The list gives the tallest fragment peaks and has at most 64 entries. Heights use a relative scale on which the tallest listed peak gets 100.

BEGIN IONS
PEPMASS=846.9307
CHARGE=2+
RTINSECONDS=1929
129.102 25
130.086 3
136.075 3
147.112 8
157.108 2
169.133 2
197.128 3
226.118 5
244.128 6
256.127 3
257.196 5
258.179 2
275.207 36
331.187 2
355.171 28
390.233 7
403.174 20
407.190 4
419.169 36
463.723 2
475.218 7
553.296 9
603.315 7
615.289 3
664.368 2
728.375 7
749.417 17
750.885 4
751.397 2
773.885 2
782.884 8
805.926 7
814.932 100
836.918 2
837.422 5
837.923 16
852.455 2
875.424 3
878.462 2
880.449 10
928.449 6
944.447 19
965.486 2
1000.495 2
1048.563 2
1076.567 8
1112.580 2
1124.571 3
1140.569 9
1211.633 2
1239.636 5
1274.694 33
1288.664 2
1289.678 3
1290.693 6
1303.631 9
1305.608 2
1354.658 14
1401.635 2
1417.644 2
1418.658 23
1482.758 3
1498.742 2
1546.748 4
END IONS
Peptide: RM(ox)DPVLSEPVYDKK
ID confidence: 0.99
Elemental formula: C74H121N19O24S
Theoretical neutral mass: 1691.8553 Da
Mass error: -5.0 ppm
Intensity explained: 83%
Backbone bonds with an ion: 9 of 13
Measured neutral mass: 1691.847 Da
Residues whose order the peaks leave open: R1-D3, P4-V5, P9-V10
Peaks accounted for:
y(1)	147.112
y(2)	275.207
y(3)	390.233
y(4)	553.296
y(6)	749.417
y(7)	878.462
y(8)	965.486
y(11)	1274.694
b(3)	419.169
b(5)	615.289
b(6)	728.375
b(8)	944.447
b(10)	1140.569
b(11)	1303.631
b(12)	1418.658
b(13)	1546.748
b(13)(2+)	773.885
y(1)-H2O	129.102
y(1)-NH3	130.086
y(2)-H2O	257.196
y(2)-NH3	258.179
b(3)-CH4SO	355.171
b(8)-CH4SO	880.449
b(8)-H2O(2+)	463.723
b(10)-CH4SO	1076.567
b(11)-CH4SO	1239.636
b(12)-CH4SO	1354.658
b(12)-NH3	1401.635
b(13)-CH4SO	1482.758
a(10)	1112.580
p-CH4SO(2+)	814.932
p-H2O(2+)	837.923
internal-PV-CO	169.133
internal-PV	197.128
internal-DK	244.128
internal-YDK	407.190
internal-PVYD	475.218
internal-PVYDK	603.315
Y immonium	136.075

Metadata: Source organism: Homo sapiens. Proteins were cut into peptides with trypsin. The data were collected using HCD fragmentation.